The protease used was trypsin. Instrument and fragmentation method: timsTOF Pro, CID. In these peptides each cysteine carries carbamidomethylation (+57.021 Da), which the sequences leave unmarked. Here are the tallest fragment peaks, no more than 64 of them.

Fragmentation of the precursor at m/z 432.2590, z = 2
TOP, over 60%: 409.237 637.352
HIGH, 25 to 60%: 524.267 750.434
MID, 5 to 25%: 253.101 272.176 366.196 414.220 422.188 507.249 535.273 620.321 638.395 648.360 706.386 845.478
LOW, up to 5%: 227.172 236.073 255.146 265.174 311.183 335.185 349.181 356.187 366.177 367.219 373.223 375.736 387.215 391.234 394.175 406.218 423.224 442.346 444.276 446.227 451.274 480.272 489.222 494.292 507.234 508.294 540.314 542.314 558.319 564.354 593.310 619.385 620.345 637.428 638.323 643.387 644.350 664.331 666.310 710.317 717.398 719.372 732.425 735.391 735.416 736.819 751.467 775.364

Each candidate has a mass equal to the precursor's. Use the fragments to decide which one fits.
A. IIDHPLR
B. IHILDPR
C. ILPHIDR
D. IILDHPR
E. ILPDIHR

Which one? D, IILDHPR.

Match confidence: very high
Fragment matches: 255.146 = y2-17, 272.176 = y2, 409.237 = y3, 507.234 = y4-17, 524.267 = y4, 620.321 = y5-17, 637.352 = y5, 732.425 = y6-18, 750.434 = y6